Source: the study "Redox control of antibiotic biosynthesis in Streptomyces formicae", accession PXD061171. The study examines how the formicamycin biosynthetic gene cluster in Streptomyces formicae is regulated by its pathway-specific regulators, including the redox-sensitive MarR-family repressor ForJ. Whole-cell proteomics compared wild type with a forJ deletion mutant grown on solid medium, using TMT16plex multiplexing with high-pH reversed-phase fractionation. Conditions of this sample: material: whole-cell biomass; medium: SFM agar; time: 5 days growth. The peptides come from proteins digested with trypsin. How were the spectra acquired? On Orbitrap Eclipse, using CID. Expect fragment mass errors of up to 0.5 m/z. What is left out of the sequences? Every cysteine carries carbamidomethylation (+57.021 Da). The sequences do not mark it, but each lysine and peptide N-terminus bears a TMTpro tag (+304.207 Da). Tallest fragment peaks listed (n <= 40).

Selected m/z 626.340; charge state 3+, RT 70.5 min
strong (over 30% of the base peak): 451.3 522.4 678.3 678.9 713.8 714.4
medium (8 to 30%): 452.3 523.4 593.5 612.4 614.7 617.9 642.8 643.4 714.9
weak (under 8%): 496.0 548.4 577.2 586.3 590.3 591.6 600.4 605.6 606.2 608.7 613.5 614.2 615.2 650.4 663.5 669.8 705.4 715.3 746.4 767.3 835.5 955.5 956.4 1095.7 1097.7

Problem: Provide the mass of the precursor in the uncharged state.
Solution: Mass (neutral) 1875.998 Da, computed as (m/z − 1.00728) × 3.

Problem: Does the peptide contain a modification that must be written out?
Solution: The answer is no.

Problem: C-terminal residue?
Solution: K, lysine.

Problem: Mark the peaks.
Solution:
y1 451.3
y2 522.4
y3 593.5
y4 650.4
b3 767.3
b5 955.5
b9^2 614.7
b10^2 642.8
b11^2 678.3
b12^2 or y12^2 713.8
y2 M+1 523.4

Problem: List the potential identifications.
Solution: FWESTTGGGGAAK 99%

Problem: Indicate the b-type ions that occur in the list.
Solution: b3, b5, b9, b10 and b11.

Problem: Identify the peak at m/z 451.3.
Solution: What appears at m/z 451.3 is y1, namely the last residue (K), charge 1+.

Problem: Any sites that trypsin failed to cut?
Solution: Missed sites: 0.

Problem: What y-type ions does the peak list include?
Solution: y1, y2, y3 and y4.